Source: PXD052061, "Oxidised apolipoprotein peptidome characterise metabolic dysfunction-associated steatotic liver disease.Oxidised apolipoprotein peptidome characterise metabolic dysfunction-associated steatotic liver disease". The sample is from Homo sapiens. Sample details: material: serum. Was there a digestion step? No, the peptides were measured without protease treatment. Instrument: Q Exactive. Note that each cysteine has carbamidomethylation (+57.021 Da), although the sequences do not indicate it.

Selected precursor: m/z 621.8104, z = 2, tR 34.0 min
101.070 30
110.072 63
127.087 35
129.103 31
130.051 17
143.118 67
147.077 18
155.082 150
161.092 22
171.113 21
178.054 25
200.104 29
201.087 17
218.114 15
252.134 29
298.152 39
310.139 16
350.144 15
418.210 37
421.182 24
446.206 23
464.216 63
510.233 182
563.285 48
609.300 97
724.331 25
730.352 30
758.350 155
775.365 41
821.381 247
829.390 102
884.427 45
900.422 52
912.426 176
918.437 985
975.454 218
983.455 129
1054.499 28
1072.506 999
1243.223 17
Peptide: GLPGPPDVPDHAA 99%
Chemical formula: C55H83N15O18; Calculated mass: 1241.6041 Da; Precursor error: +1.8 ppm; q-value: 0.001; From protein: Inter-alpha-trypsin inhibitor heavy chain H4 (ITIH4, Q14624); Protein's organism: Homo sapiens; Precursor neutral mass: 1241.606 Da; Order not shown by the fragments: G1-L2, P9-D10
Annotated peaks: 161.092 -> y2, 298.152 -> y3, 510.233 -> y5, 609.300 -> y6, 724.331 -> y7, 821.381 -> y8, 918.437 -> y9, 975.454 -> y10, 1072.506 -> y11, 171.113 -> b2, 900.422 -> y9-H2O, 1054.499 -> y11-H2O, 143.118 -> a2, 127.087 -> int(PG-CO), 155.082 -> int(PG), 252.134 -> int(PGP), 310.139 -> int(PPD), 421.182 -> int(PDHA), 464.216 -> int(PGPPD), 563.285 -> int(PGPPDV), 110.072 -> Imm-H